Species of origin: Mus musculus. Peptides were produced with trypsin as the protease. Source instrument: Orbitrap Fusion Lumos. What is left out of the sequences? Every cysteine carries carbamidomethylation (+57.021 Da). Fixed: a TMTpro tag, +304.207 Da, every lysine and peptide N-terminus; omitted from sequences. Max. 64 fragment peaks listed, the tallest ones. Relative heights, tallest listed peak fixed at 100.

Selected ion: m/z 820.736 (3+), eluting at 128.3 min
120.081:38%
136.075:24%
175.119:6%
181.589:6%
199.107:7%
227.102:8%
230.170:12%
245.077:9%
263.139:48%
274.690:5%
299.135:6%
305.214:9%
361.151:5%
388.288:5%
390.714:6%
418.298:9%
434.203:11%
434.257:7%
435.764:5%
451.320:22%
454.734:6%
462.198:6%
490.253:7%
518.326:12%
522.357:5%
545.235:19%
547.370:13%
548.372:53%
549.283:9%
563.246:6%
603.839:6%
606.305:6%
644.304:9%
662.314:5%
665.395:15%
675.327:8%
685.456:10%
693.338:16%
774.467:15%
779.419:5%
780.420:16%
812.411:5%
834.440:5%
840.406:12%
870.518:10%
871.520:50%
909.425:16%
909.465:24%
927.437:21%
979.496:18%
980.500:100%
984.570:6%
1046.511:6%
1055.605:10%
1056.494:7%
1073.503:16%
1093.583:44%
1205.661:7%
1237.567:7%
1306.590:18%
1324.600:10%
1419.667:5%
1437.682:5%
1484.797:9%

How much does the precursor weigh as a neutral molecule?
2459.186 Da, obtained as 3 × (m/z − 1.00728).

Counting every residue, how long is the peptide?
Its length is 20 residues.

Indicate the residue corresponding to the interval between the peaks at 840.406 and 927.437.
The spacing comes out at 87.031. That corresponds to serine (S), residue mass 87.032.

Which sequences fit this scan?
EDGSFSFYSLPSGGYTVVPF
Confidence in the match: 99%

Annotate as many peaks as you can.
263.139 y2
120.081 imm. F
136.075 imm. Y
927.437 b6
545.235 int(FSFY)
1306.590 b9-H2O
909.425 b6-H2O
693.338 b4
840.406 b5
1324.600 b9
305.214 cleaved tag
549.283 b2
675.327 b4-H2O
1237.567 b8
1056.494 b7-H2O
434.257 b1
563.246 int(PSGGYT)
462.198 int(PSGGY)
606.305 b3
299.135 int(PSGG)
1419.667 b10-H2O
1437.682 b10
812.411 a5

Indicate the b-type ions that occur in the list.
b1, b2, b3, b4, b5, b6, b8, b9 and b10.

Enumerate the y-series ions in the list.
y2.

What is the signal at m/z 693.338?
You are looking at b4 at m/z 693.338, which corresponds to the first 4 residues (EDGS), charge 1+.

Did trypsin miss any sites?
None.